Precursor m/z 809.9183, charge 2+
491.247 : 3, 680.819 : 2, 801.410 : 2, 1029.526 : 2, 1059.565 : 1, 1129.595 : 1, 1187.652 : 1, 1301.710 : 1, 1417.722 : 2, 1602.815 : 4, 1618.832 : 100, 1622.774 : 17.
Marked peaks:
491.247  y4
1059.565  y9
1187.652  y10
1301.710  y11
1029.526  b9
801.410  precursor-NH3++
1618.832  precursor
Possible sequences:
- TTDNKNEILVTQDK (0.90)
Calculated monoisotopic mass: 1617.8210 Da | Share of listed intensity explained: 81% | Bonds covered: 5 of 13 | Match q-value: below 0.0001 | Protein: TonB-dependent receptor (Fjoh_1696, A5FJ96) | Residues: 727-740 | Taxon: Flavobacterium johnsoniae | Measured neutral mass: 1617.822 Da

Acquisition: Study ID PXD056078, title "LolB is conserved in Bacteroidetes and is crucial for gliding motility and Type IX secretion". This one is from Flavobacterium johnsoniae. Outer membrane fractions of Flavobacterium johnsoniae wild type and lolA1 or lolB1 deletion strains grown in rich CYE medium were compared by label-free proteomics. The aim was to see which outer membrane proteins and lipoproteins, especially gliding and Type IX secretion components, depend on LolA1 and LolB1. Digestion protease: trypsin. These spectra were measured on timsTOF Pro.